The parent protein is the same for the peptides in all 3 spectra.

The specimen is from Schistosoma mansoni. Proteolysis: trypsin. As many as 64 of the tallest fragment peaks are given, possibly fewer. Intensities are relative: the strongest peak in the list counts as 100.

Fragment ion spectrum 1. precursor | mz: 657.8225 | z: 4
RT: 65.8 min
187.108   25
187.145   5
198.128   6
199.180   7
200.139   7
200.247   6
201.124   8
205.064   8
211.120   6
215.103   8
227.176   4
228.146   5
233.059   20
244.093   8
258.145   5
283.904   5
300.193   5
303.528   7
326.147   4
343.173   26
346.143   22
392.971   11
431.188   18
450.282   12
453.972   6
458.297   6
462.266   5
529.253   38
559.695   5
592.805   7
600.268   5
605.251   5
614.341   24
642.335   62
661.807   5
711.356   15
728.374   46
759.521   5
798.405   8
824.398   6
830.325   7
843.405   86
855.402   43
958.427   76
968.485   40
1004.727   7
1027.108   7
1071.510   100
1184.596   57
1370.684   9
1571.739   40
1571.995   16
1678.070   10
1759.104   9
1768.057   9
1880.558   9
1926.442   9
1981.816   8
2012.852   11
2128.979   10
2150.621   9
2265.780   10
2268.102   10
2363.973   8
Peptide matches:
1) ARDWLSNTNEASVLLDDYDRFK | 99%
Ion assignments:
187.108   25 <int SV>
187.145   5 <none>
198.128   6 <none>
199.180   7 <int LL-CO>
200.139   7 <none>
200.247   6 <none>
201.124   8 <int LS>
205.064   8 <none>
211.120   6 <b2-NH3+>
215.103   8 <none>
227.176   4 <int LL>
228.146   5 <b2+>
233.059   20 <none>
244.093   8 <int NE>
258.145   5 <int ASV>
283.904   5 <none>
300.193   5 <int SVL>
303.528   7 <none>
326.147   4 <b3-NH3+>
343.173   26 <b3+>
346.143   22 <none>
392.971   11 <none>
431.188   18 <none>
450.282   12 <y3+>
453.972   6 <none>
458.297   6 <none>
462.266   5 <none>
529.253   38 <b4+>
559.695   5 <none>
592.805   7 <y9++>
600.268   5 <none>
605.251   5 <none>
614.341   24 <a5+>
642.335   62 <b5+>
661.807   5 <none>
711.356   15 <b6-H2O+>
728.374   46 <y5+>
759.521   5 <none>
798.405   8 <none>
824.398   6 <none>
830.325   7 <none>
843.405   86 <b7+>
855.402   43 <none>
958.427   76 <y7+>
968.485   40 <none>
1004.727   7 <none>
1027.108   7 <none>
1071.510   100 <y8+>
1184.596   57 <y9+>
1370.684   9 <y11+>
1571.739   40 <none>
1571.995   16 <none>
1678.070   10 <none>
1759.104   9 <none>
1768.057   9 <none>
1880.558   9 <none>
1926.442   9 <none>
1981.816   8 <none>
2012.852   11 <none>
2128.979   10 <none>
2150.621   9 <none>
2265.780   10 <none>
2268.102   10 <y19-H2O+>
2363.973   8 <none>

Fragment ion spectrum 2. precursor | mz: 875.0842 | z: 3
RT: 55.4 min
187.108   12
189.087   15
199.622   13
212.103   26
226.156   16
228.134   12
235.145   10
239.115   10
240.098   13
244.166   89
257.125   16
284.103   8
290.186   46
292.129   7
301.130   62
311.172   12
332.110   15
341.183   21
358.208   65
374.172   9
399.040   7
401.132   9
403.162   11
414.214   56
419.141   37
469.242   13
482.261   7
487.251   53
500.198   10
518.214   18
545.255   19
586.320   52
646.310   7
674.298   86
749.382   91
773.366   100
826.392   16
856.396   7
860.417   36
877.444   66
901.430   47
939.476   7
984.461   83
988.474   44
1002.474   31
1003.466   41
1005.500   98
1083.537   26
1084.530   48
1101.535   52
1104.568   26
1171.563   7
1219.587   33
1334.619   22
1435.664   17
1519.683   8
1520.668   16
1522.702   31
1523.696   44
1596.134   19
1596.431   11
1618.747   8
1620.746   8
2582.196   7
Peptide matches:
1) YHLMEVQTVSTDDVQQYVENPK | 99%
Ion assignments:
187.108   12 <int VS>
189.087   15 <int ST>
199.622   13 <none>
212.103   26 <int NP>
226.156   16 <y2-H2O+>
228.134   12 <int VQ>
235.145   10 <none>
239.115   10 <none>
240.098   13 <none>
244.166   89 <y2+>
257.125   16 <int QQ>
284.103   8 <none>
290.186   46 <none>
292.129   7 <int QY>
301.130   62 <b2+>
311.172   12 <none>
332.110   15 <int TDD>
341.183   21 <y3-NH3+>
358.208   65 <y3+>
374.172   9 <int LME>
399.040   7 <none>
401.132   9 <none>
403.162   11 <none>
414.214   56 <b3+>
419.141   37 <int STDD>
469.242   13 <y4-H2O+>
482.261   7 <none>
487.251   53 <y4+>
500.198   10 <none>
518.214   18 <none>
545.255   19 <b4+>
586.320   52 <y5+>
646.310   7 <none>
674.298   86 <b5+>
749.382   91 <y6+>
773.366   100 <b6+>
826.392   16 <none>
856.396   7 <none>
860.417   36 <y7-NH3+>
877.444   66 <y7+>
901.430   47 <b7+>
939.476   7 <none>
984.461   83 <b8-H2O+>
988.474   44 <y8-NH3+>
1002.474   31 <b8+>
1003.466   41 <none>
1005.500   98 <y8+>
1083.537   26 <b9-H2O+>
1084.530   48 <none>
1101.535   52 <b9+>
1104.568   26 <y9+>
1171.563   7 <none>
1219.587   33 <y10+>
1334.619   22 <y11+>
1435.664   17 <y12+>
1519.683   8 <b13+>
1520.668   16 <none>
1522.702   31 <y13+>
1523.696   44 <y13+ iso1>
1596.134   19 <none>
1596.431   11 <none>
1618.747   8 <b14+>
1620.746   8 <none>
2582.196   7 <none>

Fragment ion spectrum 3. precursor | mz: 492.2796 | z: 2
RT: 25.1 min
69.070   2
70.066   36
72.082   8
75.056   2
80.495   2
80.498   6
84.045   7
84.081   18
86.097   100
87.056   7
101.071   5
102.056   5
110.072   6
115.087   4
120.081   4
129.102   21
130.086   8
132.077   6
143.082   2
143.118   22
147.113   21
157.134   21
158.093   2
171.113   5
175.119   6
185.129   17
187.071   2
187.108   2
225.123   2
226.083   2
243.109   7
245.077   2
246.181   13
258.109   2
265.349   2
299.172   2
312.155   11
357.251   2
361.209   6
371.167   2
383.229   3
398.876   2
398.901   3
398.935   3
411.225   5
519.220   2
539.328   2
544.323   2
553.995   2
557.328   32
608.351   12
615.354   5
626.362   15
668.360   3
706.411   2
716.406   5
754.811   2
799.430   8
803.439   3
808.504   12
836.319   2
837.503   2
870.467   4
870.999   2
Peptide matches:
1) IANQPVDVK | 99%
Ion assignments:
69.070   2 <none>
70.066   36 <immonium P>
72.082   8 <immonium V>
75.056   2 <none>
80.495   2 <none>
80.498   6 <none>
84.045   7 <immonium Q-NH3>
84.081   18 <immonium K-NH3>
86.097   100 <immonium L/I>
87.056   7 <immonium N>
101.071   5 <immonium Q>
102.056   5 <none>
110.072   6 <none>
115.087   4 <none>
120.081   4 <none>
129.102   21 <y1-H2O+>
130.086   8 <y1-NH3+>
132.077   6 <none>
143.082   2 <none>
143.118   22 <none>
147.113   21 <y1+>
157.134   21 <a2+>
158.093   2 <none>
171.113   5 <none>
175.119   6 <none>
185.129   17 <b2+>
187.071   2 <none>
187.108   2 <none>
225.123   2 <none>
226.083   2 <none>
243.109   7 <int NQ>
245.077   2 <none>
246.181   13 <y2+>
258.109   2 <none>
265.349   2 <none>
299.172   2 <b3+>
312.155   11 <int PVD>
357.251   2 <none>
361.209   6 <y3+>
371.167   2 <none>
383.229   3 <none>
398.876   2 <none>
398.901   3 <none>
398.935   3 <none>
411.225   5 <int PVDV>
519.220   2 <none>
539.328   2 <none>
544.323   2 <none>
553.995   2 <none>
557.328   32 <y5+>
608.351   12 <none>
615.354   5 <none>
626.362   15 <none>
668.360   3 <y6-NH3+>
706.411   2 <none>
716.406   5 <none>
754.811   2 <none>
799.430   8 <y7+>
803.439   3 <none>
808.504   12 <none>
836.319   2 <none>
837.503   2 <none>
870.467   4 <y8+>
870.999   2 <none>

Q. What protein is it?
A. Eukaryotic translation initiation factor 2c,putative (A0A5K4EIZ2).

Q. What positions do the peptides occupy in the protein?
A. YHLMEVQTVSTDDVQQYVENPK (225-246), IANQPVDVK (485-493), ARDWLSNTNEASVLLDDYDRFK (891-912).

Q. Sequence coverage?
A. 53 of its 924 residues (6%).